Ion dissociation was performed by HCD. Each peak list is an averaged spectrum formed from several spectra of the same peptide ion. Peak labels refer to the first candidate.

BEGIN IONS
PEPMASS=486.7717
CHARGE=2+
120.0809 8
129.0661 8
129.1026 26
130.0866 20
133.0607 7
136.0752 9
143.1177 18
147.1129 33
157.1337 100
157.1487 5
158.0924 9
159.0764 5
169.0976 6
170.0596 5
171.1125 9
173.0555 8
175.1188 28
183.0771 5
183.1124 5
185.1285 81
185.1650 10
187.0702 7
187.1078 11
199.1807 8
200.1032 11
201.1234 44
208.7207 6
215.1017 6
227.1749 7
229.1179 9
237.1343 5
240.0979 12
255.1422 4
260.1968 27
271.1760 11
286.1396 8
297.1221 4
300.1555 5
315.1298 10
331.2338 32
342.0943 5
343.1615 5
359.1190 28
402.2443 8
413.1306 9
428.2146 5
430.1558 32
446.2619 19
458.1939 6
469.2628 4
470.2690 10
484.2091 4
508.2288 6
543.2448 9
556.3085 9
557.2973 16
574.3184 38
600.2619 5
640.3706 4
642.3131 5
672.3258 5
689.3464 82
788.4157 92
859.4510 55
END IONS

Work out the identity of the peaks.
147.11 [y1]; 260.20 [y2]; 331.23 [y3]; 446.26 [y4]; 574.32 [y5]; 689.35 [y6]; 788.42 [y7]; 859.45 [y8]; 185.13 [b2]; 642.31 [b6]; 129.10 [y1-H2O]; 130.09 [y1-NH3]; 556.31 [y5-H2O]; 557.30 [y5-NH3]; 672.33 [y6-NH3]; 157.13 [a2]; 143.12 [AV-CO internal]; 159.08 [DA-CO internal]; 171.11 [AV internal]; 187.07 [DA internal]; 187.11 [VD-CO internal]; 215.10 [VD internal]; 286.14 [AVD internal]; 300.16 [DAL internal]; 315.13 [QDA internal]; 343.16 [VDQ internal]; 359.12 [DQD internal]; 428.21 [QDAL internal]; 430.16 [DQDA internal]; 458.19 [VDQD internal]

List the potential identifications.
LAVDQDALK
ID confidence: 99%